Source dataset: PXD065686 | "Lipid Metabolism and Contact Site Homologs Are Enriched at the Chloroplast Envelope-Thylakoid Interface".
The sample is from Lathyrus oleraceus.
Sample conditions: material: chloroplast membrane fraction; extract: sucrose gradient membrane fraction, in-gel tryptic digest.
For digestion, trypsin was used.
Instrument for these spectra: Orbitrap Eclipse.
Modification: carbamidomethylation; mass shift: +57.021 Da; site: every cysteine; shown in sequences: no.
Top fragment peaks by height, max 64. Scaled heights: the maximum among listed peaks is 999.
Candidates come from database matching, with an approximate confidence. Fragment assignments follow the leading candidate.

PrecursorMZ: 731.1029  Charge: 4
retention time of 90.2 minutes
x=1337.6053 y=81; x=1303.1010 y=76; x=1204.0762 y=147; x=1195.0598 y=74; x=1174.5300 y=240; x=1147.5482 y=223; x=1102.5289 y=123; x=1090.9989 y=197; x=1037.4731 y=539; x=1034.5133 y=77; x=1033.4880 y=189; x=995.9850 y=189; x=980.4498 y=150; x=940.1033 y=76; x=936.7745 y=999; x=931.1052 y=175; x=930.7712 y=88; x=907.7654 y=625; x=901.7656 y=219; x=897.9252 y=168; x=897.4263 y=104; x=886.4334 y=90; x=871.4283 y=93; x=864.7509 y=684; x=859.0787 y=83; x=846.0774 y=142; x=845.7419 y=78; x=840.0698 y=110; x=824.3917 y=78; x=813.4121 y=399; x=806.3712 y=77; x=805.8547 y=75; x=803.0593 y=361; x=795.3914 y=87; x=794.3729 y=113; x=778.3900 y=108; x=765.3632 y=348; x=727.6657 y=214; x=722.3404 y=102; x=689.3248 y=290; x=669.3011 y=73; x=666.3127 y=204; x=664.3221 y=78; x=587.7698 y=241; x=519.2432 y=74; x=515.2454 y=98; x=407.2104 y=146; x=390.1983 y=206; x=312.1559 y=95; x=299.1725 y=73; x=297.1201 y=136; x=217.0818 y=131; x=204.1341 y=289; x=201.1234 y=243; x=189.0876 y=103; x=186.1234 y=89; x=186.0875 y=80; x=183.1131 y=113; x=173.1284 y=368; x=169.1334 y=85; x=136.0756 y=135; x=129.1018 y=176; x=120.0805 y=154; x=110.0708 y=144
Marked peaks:
204.1341 y2 +GK
390.1983 y4 +GE
519.2432 y5 +E
666.3127 y6 +F
794.3729 y7 +Q
980.4498 y8 +W
1037.4731 y9 +G
1174.5300 y10 +H
587.7698 y10 2+
1337.6053 y11 +Y
669.3011 y11 2+
805.8547 y13 2+ +CL
1033.4880 y17 2+
689.3248 y17 3+
1090.9989 y18 2+ +D
727.6657 y18 3+
1147.5482 y19 2+ +I
765.3632 y19 3+
1204.0762 y20 2+ +L
803.0593 y20 3+
845.7419 y21 3+ +Q
864.7509 y22 3+ +G
907.7654 y23 3+ +E
936.7745 y24 3+ +S
201.1234 b2 +LS
515.2454 b5 +EGQ
129.1018 y1-H2O
186.1234 y2-H2O
183.1131 b2-H2O
312.1559 b3-H2O
173.1284 a2
186.0875 int. GQ
189.0876 int. SE-CO
217.0818 int. SE
299.1725 int. GQL
110.0708 immonium H
120.0805 immonium F
136.0756 immonium Y
846.0774 y21 3+ iso1
Possible peptides:
1) LSEGQLIDGRLECLYHGWQFEGEGK - near certain
Modified residues: only the fixed ones
Theoretical neutral mass: 2920.3814 Da
Mass error: +0.4 ppm
Cleavages seen: 18 of 24
Measured neutral mass: 2920.382 Da
Order taken from the database: G9-E12, C13-L14, G22-E23, G24-K25